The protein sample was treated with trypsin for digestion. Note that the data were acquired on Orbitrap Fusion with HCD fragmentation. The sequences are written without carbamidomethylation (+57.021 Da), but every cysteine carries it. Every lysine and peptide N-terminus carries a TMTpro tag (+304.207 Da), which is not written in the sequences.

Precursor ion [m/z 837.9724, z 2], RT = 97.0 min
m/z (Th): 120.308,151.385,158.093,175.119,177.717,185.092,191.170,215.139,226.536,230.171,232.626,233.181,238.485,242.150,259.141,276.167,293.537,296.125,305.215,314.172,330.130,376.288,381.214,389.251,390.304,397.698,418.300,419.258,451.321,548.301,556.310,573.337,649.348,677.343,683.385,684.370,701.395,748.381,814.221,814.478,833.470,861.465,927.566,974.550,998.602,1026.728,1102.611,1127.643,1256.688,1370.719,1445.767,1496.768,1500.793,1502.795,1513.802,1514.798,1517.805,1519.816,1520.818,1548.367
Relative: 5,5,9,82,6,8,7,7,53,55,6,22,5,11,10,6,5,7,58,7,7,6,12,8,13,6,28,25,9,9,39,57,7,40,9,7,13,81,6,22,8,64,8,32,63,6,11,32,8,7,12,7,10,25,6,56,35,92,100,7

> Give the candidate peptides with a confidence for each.
NEEALLQPSLTR
Reliability: 0.99

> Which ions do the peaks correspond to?
- y1, 175.12
- y2, 276.17
- y3, 389.25
- y5, 573.34
- y6, 701.40
- y7, 814.48
- y8, 927.57
- y9, 998.60
- y10, 1127.64
- y11, 1256.69
- b1, 419.26
- b2, 548.30
- b3, 677.34
- b4, 748.38
- b5, 861.47
- b6, 974.55
- b7, 1102.61
- y1-NH3, 158.09
- y2-NH3, 259.14
- y5-NH3, 556.31
- y6-H2O, 683.39
- y6-NH3, 684.37
- a3, 649.35
- a5, 833.47
- PS internal, 185.09
- LT internal, 215.14
- LQ internal, 242.15
- EAL internal, 314.17
- EEA internal, 330.13
- whole tag, 305.22

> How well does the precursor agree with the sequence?
The error is +1.8 ppm relative to the theoretical m/z of 837.9709.

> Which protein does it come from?
Syntaxin-17 (Stx17, Q9Z158), residues 122 to 133.